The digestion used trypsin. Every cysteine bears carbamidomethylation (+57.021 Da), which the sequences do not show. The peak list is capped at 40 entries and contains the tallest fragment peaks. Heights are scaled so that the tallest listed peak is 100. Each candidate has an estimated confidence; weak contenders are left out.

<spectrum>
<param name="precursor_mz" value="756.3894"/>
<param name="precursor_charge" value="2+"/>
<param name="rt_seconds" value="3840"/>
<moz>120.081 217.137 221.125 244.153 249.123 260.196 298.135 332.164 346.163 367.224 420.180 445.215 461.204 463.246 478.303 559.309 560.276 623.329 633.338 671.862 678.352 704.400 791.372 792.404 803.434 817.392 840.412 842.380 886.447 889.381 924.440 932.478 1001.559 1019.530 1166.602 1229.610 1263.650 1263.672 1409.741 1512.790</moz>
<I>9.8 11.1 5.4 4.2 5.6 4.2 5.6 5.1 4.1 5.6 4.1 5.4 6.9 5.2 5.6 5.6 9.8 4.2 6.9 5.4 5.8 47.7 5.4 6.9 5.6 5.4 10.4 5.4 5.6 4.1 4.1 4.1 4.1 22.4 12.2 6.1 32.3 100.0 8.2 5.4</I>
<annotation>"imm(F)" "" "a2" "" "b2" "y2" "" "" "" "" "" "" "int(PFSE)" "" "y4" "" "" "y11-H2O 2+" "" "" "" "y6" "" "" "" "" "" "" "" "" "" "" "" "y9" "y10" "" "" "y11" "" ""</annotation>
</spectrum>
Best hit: TFPFSEVPEAFLK (prob. 0.99)
Elemental formula: C74H106N14O20
Error: -4.3 ppm
Matched intensity: 53%
Order taken from the database: T1-F2, S5-V7, P8-E9, A10-F11, L12-K13